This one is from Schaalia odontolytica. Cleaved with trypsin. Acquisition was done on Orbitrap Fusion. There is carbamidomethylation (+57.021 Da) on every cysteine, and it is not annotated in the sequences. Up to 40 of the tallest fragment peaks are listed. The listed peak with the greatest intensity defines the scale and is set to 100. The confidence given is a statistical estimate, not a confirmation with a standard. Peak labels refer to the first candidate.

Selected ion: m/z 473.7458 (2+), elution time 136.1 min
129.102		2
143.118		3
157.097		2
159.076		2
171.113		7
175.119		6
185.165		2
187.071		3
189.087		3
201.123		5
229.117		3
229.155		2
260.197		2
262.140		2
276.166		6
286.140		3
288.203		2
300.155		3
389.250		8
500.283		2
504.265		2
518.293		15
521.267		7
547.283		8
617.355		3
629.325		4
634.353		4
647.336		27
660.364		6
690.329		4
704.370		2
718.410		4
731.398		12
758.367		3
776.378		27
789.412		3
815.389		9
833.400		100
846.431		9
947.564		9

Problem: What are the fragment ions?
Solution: y7 at 833.400, y6 at 776.378, y5 at 647.336, y4 at 518.293, y7-18 at 815.389, y3 at 389.250, b2 at 171.113, y2 at 276.166, y1 at 175.119, y5-18 at 629.325, a2 at 143.118, y6-18 at 758.367, int(GE) at 187.071, b3 at 300.155, y4-18 at 500.283, int(GE-28) at 159.076

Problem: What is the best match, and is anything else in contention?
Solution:
#1 LGEEEITR (prob. 99%)

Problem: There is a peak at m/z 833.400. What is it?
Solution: m/z 833.400 is y7: the last 7 residues (GEEEITR), charge 1+.

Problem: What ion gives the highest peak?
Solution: The peak at m/z 833.400 is assigned to y7, which represents the last 7 residues (GEEEITR), charge 1+.

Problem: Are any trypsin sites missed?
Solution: None.